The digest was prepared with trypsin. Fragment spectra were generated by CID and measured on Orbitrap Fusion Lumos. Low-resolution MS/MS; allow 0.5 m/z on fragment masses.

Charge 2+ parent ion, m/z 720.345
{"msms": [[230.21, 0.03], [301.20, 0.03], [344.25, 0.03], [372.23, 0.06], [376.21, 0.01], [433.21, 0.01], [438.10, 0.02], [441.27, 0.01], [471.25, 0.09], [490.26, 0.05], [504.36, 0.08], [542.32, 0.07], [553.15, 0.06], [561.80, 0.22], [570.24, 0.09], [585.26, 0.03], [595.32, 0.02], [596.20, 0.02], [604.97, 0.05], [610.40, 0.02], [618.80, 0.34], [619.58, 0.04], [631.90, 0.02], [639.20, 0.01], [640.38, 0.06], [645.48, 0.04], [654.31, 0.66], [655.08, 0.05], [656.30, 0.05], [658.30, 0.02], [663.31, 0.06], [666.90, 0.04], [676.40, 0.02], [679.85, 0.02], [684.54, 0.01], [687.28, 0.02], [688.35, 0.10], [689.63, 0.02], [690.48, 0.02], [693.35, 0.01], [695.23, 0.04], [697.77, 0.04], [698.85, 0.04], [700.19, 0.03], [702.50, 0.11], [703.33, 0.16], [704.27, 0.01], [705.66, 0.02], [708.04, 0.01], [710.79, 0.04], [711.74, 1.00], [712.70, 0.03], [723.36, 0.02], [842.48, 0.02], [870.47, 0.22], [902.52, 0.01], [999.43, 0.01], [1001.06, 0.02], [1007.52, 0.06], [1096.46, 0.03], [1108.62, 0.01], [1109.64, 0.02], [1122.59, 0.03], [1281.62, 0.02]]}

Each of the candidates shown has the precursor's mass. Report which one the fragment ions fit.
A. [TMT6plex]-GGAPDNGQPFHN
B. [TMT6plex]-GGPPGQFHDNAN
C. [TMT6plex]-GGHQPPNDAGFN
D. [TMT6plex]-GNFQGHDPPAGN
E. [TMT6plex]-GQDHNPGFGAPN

Option B.

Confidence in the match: very high, 99%
Peaks accounted for: y5 (570.24); y10 (1096.46); b2 (344.25); b5 (595.32); b6 (723.36); b7 (870.47); b8 (1007.52); b9 (1122.59); b9^2 (561.80); b10^2 (618.80); b11^2 (654.31); y3-NH3 (301.20); y5-NH3 (553.15); y6-NH3 (700.19); p-H2O^2 (711.74)